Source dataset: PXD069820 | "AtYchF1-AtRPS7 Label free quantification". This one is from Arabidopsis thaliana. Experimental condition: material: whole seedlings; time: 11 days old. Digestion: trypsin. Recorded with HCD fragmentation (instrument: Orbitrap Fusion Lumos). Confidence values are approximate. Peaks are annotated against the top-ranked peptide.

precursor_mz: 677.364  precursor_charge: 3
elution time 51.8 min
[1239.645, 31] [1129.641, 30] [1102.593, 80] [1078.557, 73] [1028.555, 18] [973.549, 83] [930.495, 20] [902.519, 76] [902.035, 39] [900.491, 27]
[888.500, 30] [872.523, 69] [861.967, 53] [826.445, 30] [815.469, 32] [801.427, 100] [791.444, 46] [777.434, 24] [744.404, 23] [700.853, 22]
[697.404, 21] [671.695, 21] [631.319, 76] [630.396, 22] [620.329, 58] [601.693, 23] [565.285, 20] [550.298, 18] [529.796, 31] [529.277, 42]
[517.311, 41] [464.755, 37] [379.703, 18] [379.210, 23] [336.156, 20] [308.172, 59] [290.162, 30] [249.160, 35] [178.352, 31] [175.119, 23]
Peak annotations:
| m/z | ion |
|---|---|
| 175.12 | y(1) |
| 517.31 | y(5) |
| 630.40 | y(6) |
| 815.47 | y(8) |
| 902.52 | y(9) |
| 973.55 | y(10) |
| 1102.59 | y(11) |
| 1239.65 | y(12) |
| 620.33 | y(12)(2+) |
| 826.45 | y(16)(2+) |
| 861.97 | y(17)(2+) |
| 930.50 | y(18)(2+) |
| 308.17 | b(3) |
| 379.21 | b(4) |
| 791.44 | b(8) |
| 464.76 | b(9)(2+) |
| 529.28 | b(10)(2+) |
| 700.85 | b(14)(2+) |
| 290.16 | b(3)-H2O |
| 671.70 | prec-NH3(3+) |
Candidate peptides:
  GLHAADLIHEASNAIALGTR, probability 0.99
Modified residues: none
Elemental formula: C87H144N28O28
Monoisotopic mass: 2029.0705 Da
Share of listed intensity explained: 53%
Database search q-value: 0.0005
Measured neutral mass: 2029.070 Da
Termini: one end was not made by the enzyme